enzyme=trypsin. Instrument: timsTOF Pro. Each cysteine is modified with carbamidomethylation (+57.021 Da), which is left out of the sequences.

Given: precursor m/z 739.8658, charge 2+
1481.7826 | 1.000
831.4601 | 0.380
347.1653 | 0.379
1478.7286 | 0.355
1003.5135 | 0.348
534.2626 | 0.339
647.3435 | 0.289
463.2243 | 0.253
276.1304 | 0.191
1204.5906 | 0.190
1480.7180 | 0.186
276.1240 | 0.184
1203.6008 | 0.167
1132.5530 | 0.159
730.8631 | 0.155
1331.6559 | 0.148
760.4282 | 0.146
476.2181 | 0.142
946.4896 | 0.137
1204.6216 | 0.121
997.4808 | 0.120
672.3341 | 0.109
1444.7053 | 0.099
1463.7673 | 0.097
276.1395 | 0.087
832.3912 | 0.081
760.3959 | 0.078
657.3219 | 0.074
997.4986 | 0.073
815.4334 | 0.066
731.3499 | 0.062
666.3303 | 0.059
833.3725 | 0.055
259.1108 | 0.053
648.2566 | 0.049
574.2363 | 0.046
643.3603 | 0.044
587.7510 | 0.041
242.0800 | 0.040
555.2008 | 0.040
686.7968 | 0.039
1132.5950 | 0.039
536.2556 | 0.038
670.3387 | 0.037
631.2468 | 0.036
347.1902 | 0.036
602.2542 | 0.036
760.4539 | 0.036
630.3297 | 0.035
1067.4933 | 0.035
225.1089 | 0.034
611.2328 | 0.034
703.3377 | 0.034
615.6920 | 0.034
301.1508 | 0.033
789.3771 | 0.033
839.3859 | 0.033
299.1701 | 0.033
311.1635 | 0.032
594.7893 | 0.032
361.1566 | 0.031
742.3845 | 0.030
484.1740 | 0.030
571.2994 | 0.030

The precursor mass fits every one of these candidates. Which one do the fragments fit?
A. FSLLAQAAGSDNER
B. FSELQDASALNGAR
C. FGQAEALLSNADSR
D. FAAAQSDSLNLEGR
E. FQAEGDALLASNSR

FQAEGDALLASNSR (E).

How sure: secure
Peak assignments:
831.4601  y8
347.1653  b3
1003.5135  y10
534.2626  y5
647.3435  y6
463.2243  y4
276.1304  b2
1203.6008  y12
1132.5530  y11
730.8631  parent-H2O^2
1331.6559  y13
760.4282  y7
476.2181  b4
946.4896  y9
832.3912  b8
657.3219  y13-H2O^2
731.3499  parent-NH3^2
666.3303  y13^2
259.1108  b2-NH3
648.2566  b6
631.2468  b6-NH3
630.3297  y6-NH3